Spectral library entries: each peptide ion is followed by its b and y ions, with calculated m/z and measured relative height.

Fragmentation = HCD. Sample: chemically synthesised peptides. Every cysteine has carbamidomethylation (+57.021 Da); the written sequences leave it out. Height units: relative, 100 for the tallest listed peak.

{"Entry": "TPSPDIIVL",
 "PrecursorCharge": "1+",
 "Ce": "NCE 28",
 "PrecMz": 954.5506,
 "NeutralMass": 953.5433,
 "MZ": [199.11, 231.17, 286.14, 383.19, 498.22, 611.30, 669.42, 724.39, 756.45, 823.46, 853.50],
 "height": [7, 1, 6, 1, 29, 81, 24, 100, 5, 67, 4],
 "ion": ["b2", "y2", "b3", "b4", "b5", "b6", "y6", "b7", "y7", "b8", "y8"]}

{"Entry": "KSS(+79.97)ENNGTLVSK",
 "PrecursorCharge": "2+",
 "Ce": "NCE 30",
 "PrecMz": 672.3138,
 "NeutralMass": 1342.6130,
 "MZ": [147.11, 216.13, 234.14, 333.21, 446.30, 449.67, 604.37, 718.41, 740.26, 832.45, 898.33, 961.49, 1011.41, 1110.48, 1128.49, 1197.51, 1215.53],
 "height": [27, 38, 100, 28, 11, 8, 9, 7, 6, 13, 10, 20, 24, 18, 7, 5, 6],
 "ion": ["y1", "b2", "y2", "y3", "y4", "b8^2", "y6", "y7", "b6", "y8", "b8", "y9", "b9", "b10", "y10", "b11", "y11"]}

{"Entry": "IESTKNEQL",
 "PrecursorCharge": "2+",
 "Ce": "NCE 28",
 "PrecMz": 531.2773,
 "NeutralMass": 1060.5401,
 "MZ": [132.10, 243.13, 260.16, 330.17, 401.70, 410.21, 465.73, 474.74, 503.25, 631.34, 673.35, 732.39, 802.39, 819.42, 930.45, 948.46],
 "height": [7, 70, 3, 4, 3, 8, 7, 1, 2, 8, 2, 9, 28, 100, 16, 31],
 "ion": ["y1", "b2", "y2", "b3", "b7^2", "y7^2", "b8^2", "y8^2", "y4", "y5", "b6", "y6", "b7", "y7", "b8", "y8"]}

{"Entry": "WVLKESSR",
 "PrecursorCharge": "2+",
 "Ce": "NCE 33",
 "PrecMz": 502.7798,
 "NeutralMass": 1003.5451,
 "MZ": [175.12, 262.15, 286.15, 303.66, 349.18, 360.21, 399.24, 409.74, 478.23, 606.32, 656.38, 719.40, 818.47],
 "height": [8, 2, 32, 6, 13, 16, 2, 13, 33, 40, 1, 100, 18],
 "ion": ["y1", "y2", "b2", "y5^2", "y3", "y6^2", "b3", "y7^2", "y4", "y5", "b5", "y6", "y7"]}

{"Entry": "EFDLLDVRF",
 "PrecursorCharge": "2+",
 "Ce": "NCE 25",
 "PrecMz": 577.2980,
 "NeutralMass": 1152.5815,
 "MZ": [166.09, 277.12, 322.19, 381.73, 392.15, 421.26, 439.24, 505.23, 512.78, 536.28, 618.31, 649.37, 733.34, 762.45, 877.48, 1024.55],
 "height": [3, 11, 14, 4, 16, 41, 1, 7, 2, 100, 3, 95, 1, 23, 50, 2],
 "ion": ["y1", "b2", "y2", "y6^2", "b3", "y3", "y7^2", "b4", "y8^2", "y4", "b5", "y5", "b6", "y6", "y7", "y8"]}

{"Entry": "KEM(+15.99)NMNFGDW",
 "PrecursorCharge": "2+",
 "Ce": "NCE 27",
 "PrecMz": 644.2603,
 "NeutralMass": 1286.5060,
 "MZ": [205.10, 258.14, 320.12, 377.15, 382.66, 405.18, 456.19, 484.70, 519.22, 524.21, 638.26, 650.26, 764.31, 911.38, 968.40, 1083.42],
 "height": [95, 1, 60, 11, 3, 7, 6, 1, 5, 14, 4, 18, 33, 25, 23, 100],
 "ion": ["y1", "b2", "y2", "y3", "b6^2", "b3", "b7^2", "b8^2", "b4", "y4", "y5", "b5", "b6", "b7", "b8", "b9"]}

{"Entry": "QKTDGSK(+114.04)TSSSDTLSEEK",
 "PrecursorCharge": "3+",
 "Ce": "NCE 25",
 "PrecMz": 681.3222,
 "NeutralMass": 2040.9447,
 "MZ": [147.11, 257.16, 276.16, 358.21, 405.20, 430.22, 454.71, 473.24, 480.74, 492.23, 524.26, 530.26, 541.75, 567.77, 592.27, 605.31, 611.29, 617.29, 668.80, 706.36, 713.34, 756.85, 775.87, 785.37, 821.39, 842.88, 893.40, 908.42, 957.45, 995.45, 1082.48, 1183.53],
 "height": [12, 5, 22, 8, 5, 13, 6, 7, 27, 36, 18, 5, 9, 16, 16, 20, 10, 16, 10, 38, 19, 17, 8, 25, 50, 17, 86, 84, 14, 92, 100, 59],
 "ion": ["y1", "b2", "y2", "b3", "y3", "b7^2", "y8^2", "b4", "b8^2", "y4", "b9^2", "b5", "y10^2", "b10^2", "y11^2", "y5", "b11^2", "b6", "b12^2", "y6", "y12^2", "y13^2", "b14^2", "y14^2", "y7", "y15^2", "y16^2", "y8", "y17^2", "y9", "y10", "y11"]}

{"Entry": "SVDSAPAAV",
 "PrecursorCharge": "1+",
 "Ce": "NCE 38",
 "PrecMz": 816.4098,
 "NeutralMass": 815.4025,
 "MZ": [118.09, 187.11, 189.12, 260.16, 302.13, 357.21, 389.17, 428.25, 460.20],
 "height": [9, 70, 37, 22, 37, 100, 11, 4, 2],
 "ion": ["y1", "b2", "y2", "y3", "b3", "y4", "b4", "y5", "b5"]}

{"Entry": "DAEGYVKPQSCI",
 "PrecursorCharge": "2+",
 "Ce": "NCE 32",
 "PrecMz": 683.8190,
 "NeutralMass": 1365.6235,
 "MZ": [132.10, 187.07, 292.13, 316.11, 373.14, 379.16, 507.22, 536.20, 604.28, 635.27, 732.37, 763.36, 831.44, 988.47, 994.50, 1051.52, 1075.51, 1180.57],
 "height": [8, 84, 26, 25, 28, 13, 3, 19, 100, 7, 54, 1, 33, 4, 8, 25, 2, 4],
 "ion": ["y1", "b2", "y2", "b3", "b4", "y3", "y4", "b5", "y5", "b6", "y6", "b7", "y7", "b9", "y8", "y9", "b10", "y10"]}